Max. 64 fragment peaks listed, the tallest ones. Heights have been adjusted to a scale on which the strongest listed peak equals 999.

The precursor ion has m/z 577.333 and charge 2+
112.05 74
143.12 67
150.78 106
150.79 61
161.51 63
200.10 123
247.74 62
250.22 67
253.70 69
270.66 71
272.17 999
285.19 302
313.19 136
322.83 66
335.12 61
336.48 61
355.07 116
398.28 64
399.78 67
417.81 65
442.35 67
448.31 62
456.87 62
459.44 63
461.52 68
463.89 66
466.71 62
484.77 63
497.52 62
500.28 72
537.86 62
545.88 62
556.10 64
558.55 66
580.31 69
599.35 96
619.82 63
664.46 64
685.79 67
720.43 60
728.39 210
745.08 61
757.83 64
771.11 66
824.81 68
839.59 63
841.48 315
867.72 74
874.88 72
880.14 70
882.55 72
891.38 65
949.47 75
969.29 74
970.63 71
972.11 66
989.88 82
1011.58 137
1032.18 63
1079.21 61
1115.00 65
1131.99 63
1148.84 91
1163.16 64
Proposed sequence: AAGIIEVLDPR (prob. 99%)
PTMs: none; Bond coverage: 7 of 10; From protein: Intraflagellar transport protein 172 (IFT172, Q5DM57); Order not fixed by the main ion series: L8-D9, P10-R11
Marked peaks:
112.05 74 none
143.12 67 none
150.78 106 none
150.79 61 none
161.51 63 none
200.10 123 b3
247.74 62 none
250.22 67 none
253.70 69 none
270.66 71 none
272.17 999 y2
285.19 302 a4
313.19 136 b4
322.83 66 none
335.12 61 none
336.48 61 none
355.07 116 none
398.28 64 none
399.78 67 none
417.81 65 none
442.35 67 none
448.31 62 none
456.87 62 none
459.44 63 none
461.52 68 none
463.89 66 none
466.71 62 none
484.77 63 none
497.52 62 none
500.28 72 y4
537.86 62 none
545.88 62 none
556.10 64 none
558.55 66 none
580.31 69 none
599.35 96 y5
619.82 63 none
664.46 64 none
685.79 67 none
720.43 60 none
728.39 210 y6
745.08 61 none
757.83 64 none
771.11 66 none
824.81 68 none
839.59 63 none
841.48 315 y7
867.72 74 none
874.88 72 none
880.14 70 none
882.55 72 none
891.38 65 none
949.47 75 none
969.29 74 none
970.63 71 none
972.11 66 none
989.88 82 none
1011.58 137 y9
1032.18 63 none
1079.21 61 none
1115.00 65 none
1131.99 63 none
1148.84 91 none
1163.16 64 none

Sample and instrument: Derived from Chlamydomonas reinhardtii. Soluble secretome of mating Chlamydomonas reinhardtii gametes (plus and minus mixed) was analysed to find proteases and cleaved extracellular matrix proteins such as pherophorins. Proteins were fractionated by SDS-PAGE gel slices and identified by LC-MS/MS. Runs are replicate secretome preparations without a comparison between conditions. Sample details: material: soluble secretome of mating gametes; extract: SDS-PAGE gel slice, tryptic digest. Digestion of the proteins employed trypsin. The mass spectrometer was Orbitrap Fusion.